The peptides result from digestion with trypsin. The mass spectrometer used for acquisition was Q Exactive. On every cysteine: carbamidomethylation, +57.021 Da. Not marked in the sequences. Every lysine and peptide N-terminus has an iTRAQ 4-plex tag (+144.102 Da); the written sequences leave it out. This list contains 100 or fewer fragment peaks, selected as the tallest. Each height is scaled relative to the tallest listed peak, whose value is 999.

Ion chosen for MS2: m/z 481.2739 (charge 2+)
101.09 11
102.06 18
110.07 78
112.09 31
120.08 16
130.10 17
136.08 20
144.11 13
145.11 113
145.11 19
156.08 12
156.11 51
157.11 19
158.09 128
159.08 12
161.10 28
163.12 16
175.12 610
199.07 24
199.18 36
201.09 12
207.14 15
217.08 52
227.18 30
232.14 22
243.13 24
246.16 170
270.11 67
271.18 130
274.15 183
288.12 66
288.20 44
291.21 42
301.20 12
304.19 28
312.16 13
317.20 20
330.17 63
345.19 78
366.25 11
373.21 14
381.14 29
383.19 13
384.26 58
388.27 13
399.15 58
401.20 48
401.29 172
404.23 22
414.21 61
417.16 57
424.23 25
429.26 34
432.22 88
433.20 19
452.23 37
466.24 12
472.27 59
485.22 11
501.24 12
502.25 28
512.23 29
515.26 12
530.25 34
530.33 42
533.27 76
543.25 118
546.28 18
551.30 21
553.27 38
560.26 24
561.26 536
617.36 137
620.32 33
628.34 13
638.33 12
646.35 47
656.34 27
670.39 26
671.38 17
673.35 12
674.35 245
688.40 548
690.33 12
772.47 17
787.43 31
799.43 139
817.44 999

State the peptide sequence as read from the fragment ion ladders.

The precursor has m/z 481.2739 and charge 2+, which gives a neutral mass of 960.533 Da.

Take water plus a proton (19.018) as the start and read the y series from the C-terminus:
y1 175.12: +156.10 = R
y2 288.20: +113.08 = L/I
y3 401.29: +113.09 = L/I
y4 530.33: +129.04 = E
y5 617.36: +87.03 = S
y6 688.40: +71.04 = A
Last y ion to MH+: 273.14 = E with the terminal +144.10

b series, read from the N-terminus, beginning at a proton (1.007):
b1 274.15: +273.14 = E with the terminal +144.10
b2 345.19: +71.04 = A
b3 432.22: +87.03 = S
b4 561.26: +129.04 = E
b5 674.35: +113.09 = L/I
b6 787.43: +113.08 = L/I
Whole peptide (MH+, less water) minus the last b ion: 156.10 = R

The matched sequence, EASELLR, has a theoretical mass of 960.536 Da. Caveat: nothing in these steps tells L from I.

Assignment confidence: 0.99
Peak assignments:
175.12	y1
288.20	y2
401.29	y3
530.33	y4
617.36	y5
688.40	y6
274.15	b1
345.19	b2
432.22	b3
561.26	b4
674.35	b5
787.43	b6
157.11	y1-H2O
158.09	y1-NH3
271.18	y2-NH3
384.26	y3-NH3
670.39	y6-H2O
671.38	y6-NH3
414.21	b3-H2O
543.25	b4-H2O
656.34	b5-H2O
246.16	a1
317.20	a2
404.23	a3
533.27	a4
646.35	a5
472.27	prec-H2O++
159.08	internal AS
199.07	internal SE-H2O
199.18	internal LL-CO
217.08	internal SE
227.18	internal LL
243.13	internal EL
270.11	internal ASE-H2O
288.12	internal ASE
312.16	internal SEL-H2O
330.17	internal SEL
401.20	internal ASEL
102.06	E immonium
112.09	R-NH3 immonium
145.11	tag ion